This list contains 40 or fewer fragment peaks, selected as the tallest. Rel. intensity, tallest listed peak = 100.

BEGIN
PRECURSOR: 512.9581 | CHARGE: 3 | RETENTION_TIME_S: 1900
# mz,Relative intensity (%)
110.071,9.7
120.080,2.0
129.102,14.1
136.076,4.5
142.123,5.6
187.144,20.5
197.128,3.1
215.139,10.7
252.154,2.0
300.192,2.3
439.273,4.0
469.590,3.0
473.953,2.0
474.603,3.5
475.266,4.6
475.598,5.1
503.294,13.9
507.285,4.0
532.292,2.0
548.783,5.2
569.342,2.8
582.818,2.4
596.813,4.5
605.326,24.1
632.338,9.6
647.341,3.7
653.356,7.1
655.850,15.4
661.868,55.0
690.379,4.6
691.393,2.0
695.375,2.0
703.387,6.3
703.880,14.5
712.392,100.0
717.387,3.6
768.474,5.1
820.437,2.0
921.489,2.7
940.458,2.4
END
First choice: ITILRGNHESRQI (medium) / ITLIRGNHESRQI (very low)
Ion assignments for the first candidate: Imm-H 110.071 | a2 187.144 | b2-H2O 197.128 | b2 215.139 | y4(2+) 252.154 | y12(3+) 475.266 | y12(3+) 13C 475.598 | y4 503.294 | prec-NH3(3+) 507.285 | y9(2+) 548.783 | y10-NH3(2+) 596.813 | y10(2+) 605.326 | y5 632.338 | y11-NH3(2+) 653.356 | y11(2+) 661.868 | b12(2+) 703.387 | y12-NH3(2+) 703.880 | y12(2+) 712.392 | b7 768.474 | y8 940.458

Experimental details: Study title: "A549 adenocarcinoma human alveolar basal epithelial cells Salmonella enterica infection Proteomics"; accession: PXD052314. The study covers Escherichia coli and Homo sapiens. Sample conditions: strain: A549; material: cells. Prep note: protease digestion skipped. Measured on Orbitrap Exploris 480 (HCD).